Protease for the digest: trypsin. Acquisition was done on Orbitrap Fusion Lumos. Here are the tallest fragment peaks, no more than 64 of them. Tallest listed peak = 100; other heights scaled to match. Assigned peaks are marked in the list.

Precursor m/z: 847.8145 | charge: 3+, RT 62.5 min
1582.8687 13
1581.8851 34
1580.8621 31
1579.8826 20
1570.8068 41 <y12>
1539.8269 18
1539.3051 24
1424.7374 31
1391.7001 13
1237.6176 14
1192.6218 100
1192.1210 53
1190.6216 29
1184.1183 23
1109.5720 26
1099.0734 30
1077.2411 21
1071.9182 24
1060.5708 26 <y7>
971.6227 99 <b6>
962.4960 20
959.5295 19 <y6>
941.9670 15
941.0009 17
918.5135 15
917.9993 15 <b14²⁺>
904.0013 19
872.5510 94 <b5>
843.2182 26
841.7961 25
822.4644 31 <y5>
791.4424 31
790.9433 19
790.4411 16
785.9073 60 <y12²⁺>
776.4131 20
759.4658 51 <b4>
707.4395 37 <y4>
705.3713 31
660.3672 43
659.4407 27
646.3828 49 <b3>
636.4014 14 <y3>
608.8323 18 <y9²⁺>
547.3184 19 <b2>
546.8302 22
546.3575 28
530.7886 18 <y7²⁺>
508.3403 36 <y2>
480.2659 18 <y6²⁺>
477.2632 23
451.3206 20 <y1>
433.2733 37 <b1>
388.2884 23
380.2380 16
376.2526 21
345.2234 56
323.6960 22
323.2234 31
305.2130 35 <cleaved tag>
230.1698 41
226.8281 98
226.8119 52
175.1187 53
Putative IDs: {"(+304.21)-QNVLLVPQEGVTHN(+0.98)AQGK(+304.21)": "secure"}
PTMs: a TMTpro tag on the N-terminus, deamidation on N14 and a TMTpro tag on K18
Molecular formula: C99[13C]14H187N27[15N]4O34
Precursor mass error: +0.3 ppm
Bond coverage: 14 of 17